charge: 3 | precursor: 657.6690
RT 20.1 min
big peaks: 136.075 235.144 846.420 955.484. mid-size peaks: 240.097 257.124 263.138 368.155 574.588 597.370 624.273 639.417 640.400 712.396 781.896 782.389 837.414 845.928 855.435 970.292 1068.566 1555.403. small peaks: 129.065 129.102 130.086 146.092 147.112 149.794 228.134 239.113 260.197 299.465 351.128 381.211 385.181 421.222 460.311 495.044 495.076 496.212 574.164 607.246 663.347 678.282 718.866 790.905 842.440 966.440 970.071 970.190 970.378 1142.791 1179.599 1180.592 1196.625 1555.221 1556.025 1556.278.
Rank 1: YVQQQQQLNEDHSILK - almost certain, 99%
Modified residues: none
Elemental formula: C85H135N25O29
Bonds covered: 11 of 15
Measured neutral mass: 1969.985 Da
Stretches of unproven order: Y1-V2, S13-I14
Peak annotations:
y1-H2O 129.102
y1-NH3 130.086
imm(Y) 136.075
y1 147.112
int. VQ 228.134
a2 235.144
int. QQ 257.124
y2 260.197
b2 263.138
int. QQQ 385.181
y7²⁺ 421.222
y4 460.311
y5 597.370
y6 712.396
y13-H2O²⁺ 781.896
y13-NH3²⁺ 782.389
y13²⁺ 790.905
y14-H2O²⁺ 845.928
y14-NH3²⁺ 846.420
y8 955.484
y9 1068.566
y10-NH3 1179.599
y10 1196.625

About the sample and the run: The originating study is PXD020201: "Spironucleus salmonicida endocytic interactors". The biological material was derived from Spironucleus salmonicida. The sample: extract: native anti-HA co-immunoprecipitation eluate. Protease for the digest: trypsin. Acquisition was done on Orbitrap Fusion Lumos.